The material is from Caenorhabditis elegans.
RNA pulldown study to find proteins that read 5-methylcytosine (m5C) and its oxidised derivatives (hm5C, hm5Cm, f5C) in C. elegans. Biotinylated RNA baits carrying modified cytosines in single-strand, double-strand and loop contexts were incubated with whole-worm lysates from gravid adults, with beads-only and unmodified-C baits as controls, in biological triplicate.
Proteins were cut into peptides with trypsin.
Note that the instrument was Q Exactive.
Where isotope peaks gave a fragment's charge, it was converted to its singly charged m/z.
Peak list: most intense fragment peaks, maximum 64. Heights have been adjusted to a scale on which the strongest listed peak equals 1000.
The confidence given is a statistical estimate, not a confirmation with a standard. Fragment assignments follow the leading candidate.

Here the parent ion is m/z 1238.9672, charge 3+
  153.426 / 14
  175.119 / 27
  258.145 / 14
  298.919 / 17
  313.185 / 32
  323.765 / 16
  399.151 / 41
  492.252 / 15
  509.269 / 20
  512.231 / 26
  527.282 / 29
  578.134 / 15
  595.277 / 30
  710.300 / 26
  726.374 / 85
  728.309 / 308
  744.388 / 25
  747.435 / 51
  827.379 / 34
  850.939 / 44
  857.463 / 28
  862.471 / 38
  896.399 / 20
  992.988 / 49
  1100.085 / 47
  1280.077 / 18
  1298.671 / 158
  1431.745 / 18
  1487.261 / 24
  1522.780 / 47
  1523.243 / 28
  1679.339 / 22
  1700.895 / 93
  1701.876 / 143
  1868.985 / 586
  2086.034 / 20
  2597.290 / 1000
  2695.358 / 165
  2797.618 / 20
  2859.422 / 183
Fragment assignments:
| m/z | ion |
|---|---|
| 175.119 | y1 |
| 747.435 | y7 |
| 862.471 | y8 |
| 1431.745 | y13 |
| 1700.895 | y16 |
| 1868.985 | y18 |
| 2695.358 | y26 |
| 258.145 | b3 |
| 744.388 | b8 |
| 527.282 | b6-H2O |
| 726.374 | b8-H2O |
| 313.185 | internal QAI |
| 399.151 | internal PADD |
| 512.231 | internal PADDL |
Top hit: GSITSVQAIYVPADDLTDPAPATTFAHLDATTVLSR
How sure: probable
Mods: none
Monoisotopic mass: 3713.8788 Da
Precursor mass error: +0.3 ppm
Matched intensity: 34%
Bond coverage: 9 of 35
Organism: Caenorhabditis elegans
Neutral mass: 3713.880 Da
Stretches of unproven order: G1-I3, T4-A8, I9-Y10, V11-D18, P19-A20, P21-T23, T24-L28, A30-S35